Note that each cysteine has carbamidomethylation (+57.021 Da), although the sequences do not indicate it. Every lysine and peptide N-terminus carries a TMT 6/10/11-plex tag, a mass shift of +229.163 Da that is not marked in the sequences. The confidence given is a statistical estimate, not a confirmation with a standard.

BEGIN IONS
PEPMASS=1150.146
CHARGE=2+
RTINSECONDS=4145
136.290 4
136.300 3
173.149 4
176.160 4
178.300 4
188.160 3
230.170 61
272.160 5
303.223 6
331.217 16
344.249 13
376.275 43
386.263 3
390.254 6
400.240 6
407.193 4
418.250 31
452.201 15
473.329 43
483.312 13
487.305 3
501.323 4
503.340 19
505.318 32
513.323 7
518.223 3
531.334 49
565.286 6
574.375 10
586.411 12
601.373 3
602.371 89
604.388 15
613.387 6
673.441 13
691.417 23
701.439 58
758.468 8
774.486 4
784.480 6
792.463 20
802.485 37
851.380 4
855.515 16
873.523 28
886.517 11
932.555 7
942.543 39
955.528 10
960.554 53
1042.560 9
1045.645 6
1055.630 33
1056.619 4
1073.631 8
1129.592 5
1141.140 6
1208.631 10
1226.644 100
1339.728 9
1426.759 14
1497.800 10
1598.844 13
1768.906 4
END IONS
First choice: TSLAVTASIPSSYTSVEK
Match confidence: very strong
Modifications: only the fixed ones; Theoretical neutral mass: 2298.2724 Da; Intensity explained: 84%; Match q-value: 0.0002; Protein match: Nuclear pore membrane glycoprotein 210 (Nup210, Q9QY81); Protein positions: 1663-1680; Order not fixed by the main ion series: none
Fragment assignments: intact tag (230.170), SLA internal (272.160), a1 (303.223), b1 (331.217), y1 (376.275), a2 (390.254), b2-H2O (400.240), b2 (418.250), y2-H2O (487.305), a3 (503.340), y2 (505.318), b3-H2O (513.323), b3 (531.334), a4 (574.375), b4 (602.371), y3 (604.388), a5 (673.441), y4 (691.417), b5 (701.439), a6 (774.486), b6-H2O (784.480), y5 (792.463), b6 (802.485), b7-H2O (855.515), b7 (873.523), a8 (932.555), b8-H2O (942.543), y6 (955.528), b8 (960.554), y7 (1042.560), a9 (1045.645), b9-H2O (1055.630), b9 (1073.631), y8 (1129.592), parent-H2O^2 (1141.140), y9-H2O (1208.631), y9 (1226.644), y10 (1339.728), y11 (1426.759), y12 (1497.800), y13 (1598.844)

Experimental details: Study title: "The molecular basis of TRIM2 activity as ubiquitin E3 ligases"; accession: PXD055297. The study covers Homo sapiens and Mus musculus. The sample: method: TMT isobaric labelling, high pH reversed-phase fractionation, nanoLC-MS/MS DDA; fraction: fraction 3. The peptides come from proteins digested with trypsin. The experiment used HCD for fragmentation.